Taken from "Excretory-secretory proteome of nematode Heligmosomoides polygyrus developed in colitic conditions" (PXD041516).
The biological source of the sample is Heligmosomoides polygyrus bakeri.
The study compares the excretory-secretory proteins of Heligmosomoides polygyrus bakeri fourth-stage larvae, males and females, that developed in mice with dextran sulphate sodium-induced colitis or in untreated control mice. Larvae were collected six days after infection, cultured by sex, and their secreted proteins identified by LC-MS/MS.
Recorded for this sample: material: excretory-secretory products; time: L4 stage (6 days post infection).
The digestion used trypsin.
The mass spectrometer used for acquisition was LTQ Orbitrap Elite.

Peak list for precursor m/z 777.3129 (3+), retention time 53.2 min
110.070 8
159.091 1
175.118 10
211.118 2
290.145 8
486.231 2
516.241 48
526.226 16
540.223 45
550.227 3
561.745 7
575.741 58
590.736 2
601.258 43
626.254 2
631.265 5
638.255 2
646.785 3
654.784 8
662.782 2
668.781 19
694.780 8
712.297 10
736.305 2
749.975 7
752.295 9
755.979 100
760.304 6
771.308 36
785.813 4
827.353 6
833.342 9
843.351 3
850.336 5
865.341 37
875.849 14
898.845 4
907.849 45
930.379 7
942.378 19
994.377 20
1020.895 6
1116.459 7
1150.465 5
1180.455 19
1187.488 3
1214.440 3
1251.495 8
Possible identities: {"AREEDPEDHAWSM(+15.99)EDPEDR": 0.99}
Formula: C94H136N28O40S
Theoretical neutral mass: 2328.9189 Da
Mass error: -0.9 ppm
Matched intensity: 90%
Source protein: Secreted protein (HPBE_LOCUS10653, A0A183FRZ2)
Taxon: Heligmosomoides polygyrus
Stretches of unproven order: A1-E4, P6-E7, P16-E17
Peaks accounted for:
110.070 8 Imm-H
159.091 1 Imm-W
175.118 10 y1
211.118 2 b2-NH3
290.145 8 y2
486.231 2 b4
516.241 48 y4
526.226 16 ?
540.223 45 b9++
550.227 3 internal-PEDHA
561.745 7 ?
575.741 58 b10++
590.736 2 y9++
601.258 43 b5
626.254 2 y10++
631.265 5 y5
638.255 2 ?
646.785 3 ?
654.784 8 ?
662.782 2 y11-CH4SO++
668.781 19 b11++
694.780 8 y11++
712.297 10 b12++
736.305 2 internal-PEDHAW
749.975 7 ?
752.295 9 y12++
755.979 100 p-CH4SO+++
760.304 6 y6
771.308 36 p-H2O+++
785.813 4 b13++
827.353 6 b7
833.342 9 y14-CH4SO++
843.351 3 y7-CH4SO
850.336 5 b14++
865.341 37 y14++
875.849 14 ?
898.845 4 b15-H2O++
907.849 45 b15++
930.379 7 y8-CH4SO
942.378 19 b8
994.377 20 y8
1020.895 6 b17++
1116.459 7 y9-CH4SO
1150.465 5 ?
1180.455 19 y9
1187.488 3 ?
1214.440 3 ?
1251.495 8 y10